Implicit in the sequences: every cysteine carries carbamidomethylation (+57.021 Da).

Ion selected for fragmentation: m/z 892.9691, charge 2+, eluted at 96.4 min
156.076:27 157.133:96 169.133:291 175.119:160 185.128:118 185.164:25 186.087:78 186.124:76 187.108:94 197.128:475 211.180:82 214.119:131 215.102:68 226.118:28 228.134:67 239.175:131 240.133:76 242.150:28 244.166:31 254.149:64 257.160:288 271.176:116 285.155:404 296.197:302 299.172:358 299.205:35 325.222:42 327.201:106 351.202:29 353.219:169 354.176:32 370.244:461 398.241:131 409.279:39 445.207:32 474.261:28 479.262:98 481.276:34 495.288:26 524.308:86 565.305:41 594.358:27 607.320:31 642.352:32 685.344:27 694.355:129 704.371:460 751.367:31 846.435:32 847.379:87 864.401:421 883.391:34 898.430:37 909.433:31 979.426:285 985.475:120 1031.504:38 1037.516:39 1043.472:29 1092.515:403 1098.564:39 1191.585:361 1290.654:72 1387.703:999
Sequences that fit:
1) LAGGVPVVLDCPGAQGFK | 0.99
Modified residues: only the fixed ones | Theoretical neutral mass: 1783.9291 Da | Precursor error: -3.0 ppm | Cleavages seen: 13 of 17 | Organism: Ruegeria pomeroyi | Precursor neutral mass: 1783.924 Da | Order taken from the database: L1-A2, G13-A14, G16-K18
Assigned peaks:
y3 351.20
y4 479.26
y6 607.32
y7 704.37
y8 864.40
y9 979.43
y10 1092.52
y11 1191.59
y12 1290.65
y13 1387.70
y13 2+ 694.36
b2 185.13
b3 242.15
b4 299.17
b5 398.24
b6 495.29
b7 594.36
y8-NH3 847.38
y13-H2O 2+ 685.34
a2 157.13
a4 271.18
a5 370.24
internal VP-CO 169.13
internal QG 186.09
internal VP 197.13
internal GGV 214.12
internal PGA 226.12
internal GVP 254.15
internal AGGV 285.16
internal VPV 296.20
internal GVPV 353.22
internal PGAQ 354.18
internal PVVL 409.28
internal PVVLD 524.31

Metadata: Organisms in this study: Alteromonas macleodii and Ruegeria pomeroyi DSS-3. The sample: strain: DSS-3; material: cells; medium: acetate. Protein cleavage by trypsin. Instrument of acquisition: Orbitrap Fusion.